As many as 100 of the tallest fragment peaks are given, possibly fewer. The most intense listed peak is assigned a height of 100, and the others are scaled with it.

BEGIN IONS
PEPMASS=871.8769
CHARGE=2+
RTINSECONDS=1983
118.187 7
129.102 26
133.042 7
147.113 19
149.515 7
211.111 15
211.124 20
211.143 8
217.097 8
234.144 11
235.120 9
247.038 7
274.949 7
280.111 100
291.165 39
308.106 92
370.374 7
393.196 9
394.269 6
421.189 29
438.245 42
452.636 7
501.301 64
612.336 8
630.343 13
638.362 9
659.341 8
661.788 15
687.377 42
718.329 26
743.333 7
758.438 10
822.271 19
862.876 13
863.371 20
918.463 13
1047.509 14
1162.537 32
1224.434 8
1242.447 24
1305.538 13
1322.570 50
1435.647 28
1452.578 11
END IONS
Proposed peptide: C(+57.02)FIC(+57.02)DEC(+57.02)KEPIGSK (confidence 90%)
Modifications: carbamidomethylation on C1, carbamidomethylation on C4 and carbamidomethylation on C7
Precursor mass error: -4.7 ppm
Share of listed intensity explained: 76%
Peak annotations: 280.111 a2; 308.106 b2; 501.301 y5; 1322.570 y11; 291.165 y3; 1162.537 y10; 421.189 b3; 1435.647 y12; 129.102 y1-H2O; 718.329 y12++; 1242.447 b9; 863.371 prec-NH3++; 147.113 y1; 661.788 y11++; 1047.509 y9; 918.463 y8; 1305.538 y11-NH3; 862.876 prec-H2O++; 630.343 y6; 1452.578 b11; 234.144 y2; 758.438 y7; 393.196 a3; 1224.434 b9-H2O; 211.143 PI internal; 612.336 y6-H2O; 133.042 a1

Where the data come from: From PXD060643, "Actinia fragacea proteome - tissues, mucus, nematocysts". Taxonomy: Actinia fragacea. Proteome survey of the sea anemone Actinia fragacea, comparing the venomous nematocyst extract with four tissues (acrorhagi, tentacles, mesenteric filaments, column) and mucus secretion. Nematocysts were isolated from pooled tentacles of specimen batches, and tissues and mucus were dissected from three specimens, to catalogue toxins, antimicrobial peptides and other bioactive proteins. Experimental condition: material: nematocysts; extract: SDT buffer protein extract, trypsin digest. Digestion of the proteins employed trypsin. The experiment used Q Exactive HF as its mass spectrometer.